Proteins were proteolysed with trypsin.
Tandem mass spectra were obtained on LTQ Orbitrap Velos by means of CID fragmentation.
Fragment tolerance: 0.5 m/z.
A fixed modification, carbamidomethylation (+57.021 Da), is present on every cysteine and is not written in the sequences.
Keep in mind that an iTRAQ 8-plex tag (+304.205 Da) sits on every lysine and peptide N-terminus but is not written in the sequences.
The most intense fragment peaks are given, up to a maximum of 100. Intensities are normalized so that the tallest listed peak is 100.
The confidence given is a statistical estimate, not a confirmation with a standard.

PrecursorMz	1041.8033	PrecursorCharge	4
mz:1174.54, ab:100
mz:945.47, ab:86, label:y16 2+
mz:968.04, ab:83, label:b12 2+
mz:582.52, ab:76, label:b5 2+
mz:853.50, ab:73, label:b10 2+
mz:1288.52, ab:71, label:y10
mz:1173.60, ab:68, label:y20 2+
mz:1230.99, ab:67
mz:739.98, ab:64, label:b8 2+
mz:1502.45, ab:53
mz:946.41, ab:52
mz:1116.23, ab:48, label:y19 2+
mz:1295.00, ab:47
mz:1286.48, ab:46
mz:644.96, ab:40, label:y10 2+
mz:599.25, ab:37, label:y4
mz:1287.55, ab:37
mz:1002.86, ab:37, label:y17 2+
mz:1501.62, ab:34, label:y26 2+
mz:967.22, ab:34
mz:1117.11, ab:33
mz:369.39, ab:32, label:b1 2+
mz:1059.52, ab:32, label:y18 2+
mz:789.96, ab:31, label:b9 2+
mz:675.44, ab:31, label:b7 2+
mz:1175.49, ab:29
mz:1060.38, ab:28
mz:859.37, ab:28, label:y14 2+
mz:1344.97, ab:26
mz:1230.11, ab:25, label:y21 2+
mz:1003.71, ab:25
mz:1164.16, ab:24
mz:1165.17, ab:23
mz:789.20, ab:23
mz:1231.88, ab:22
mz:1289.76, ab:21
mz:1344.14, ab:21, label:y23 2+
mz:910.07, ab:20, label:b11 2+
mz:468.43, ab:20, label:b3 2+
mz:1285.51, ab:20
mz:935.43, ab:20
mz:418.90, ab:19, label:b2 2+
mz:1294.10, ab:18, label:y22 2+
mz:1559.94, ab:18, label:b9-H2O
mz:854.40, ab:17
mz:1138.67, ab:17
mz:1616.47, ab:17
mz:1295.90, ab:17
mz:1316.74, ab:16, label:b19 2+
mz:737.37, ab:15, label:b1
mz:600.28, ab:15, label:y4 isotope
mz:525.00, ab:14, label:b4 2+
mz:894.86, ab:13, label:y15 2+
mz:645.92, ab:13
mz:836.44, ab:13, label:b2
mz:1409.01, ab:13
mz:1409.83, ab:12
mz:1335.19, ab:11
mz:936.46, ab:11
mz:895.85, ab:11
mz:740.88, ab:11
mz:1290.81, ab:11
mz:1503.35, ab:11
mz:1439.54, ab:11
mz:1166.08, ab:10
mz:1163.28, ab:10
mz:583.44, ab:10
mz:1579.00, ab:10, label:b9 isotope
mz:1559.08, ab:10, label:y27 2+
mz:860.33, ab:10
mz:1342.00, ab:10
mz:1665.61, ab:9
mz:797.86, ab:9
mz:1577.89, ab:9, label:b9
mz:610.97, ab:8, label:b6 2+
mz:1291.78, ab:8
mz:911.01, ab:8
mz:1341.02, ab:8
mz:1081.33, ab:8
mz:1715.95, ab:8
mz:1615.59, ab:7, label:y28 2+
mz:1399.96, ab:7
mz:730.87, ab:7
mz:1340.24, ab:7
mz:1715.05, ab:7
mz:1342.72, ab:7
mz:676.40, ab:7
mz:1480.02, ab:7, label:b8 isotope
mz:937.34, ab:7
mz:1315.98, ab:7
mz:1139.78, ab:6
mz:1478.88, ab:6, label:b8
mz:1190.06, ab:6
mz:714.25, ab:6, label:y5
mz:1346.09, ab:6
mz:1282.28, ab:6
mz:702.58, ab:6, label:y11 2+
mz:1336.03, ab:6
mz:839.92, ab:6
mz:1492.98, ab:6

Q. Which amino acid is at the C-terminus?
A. R (arginine).

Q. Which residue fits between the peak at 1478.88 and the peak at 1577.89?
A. For a gap of 99.01, the match is valine (V), with residue mass 99.07.

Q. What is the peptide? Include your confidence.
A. KVVLDGEEVQIDILDTAGQEDYAAIRDNYFR
Chance of being right: 90%
Runners-up: none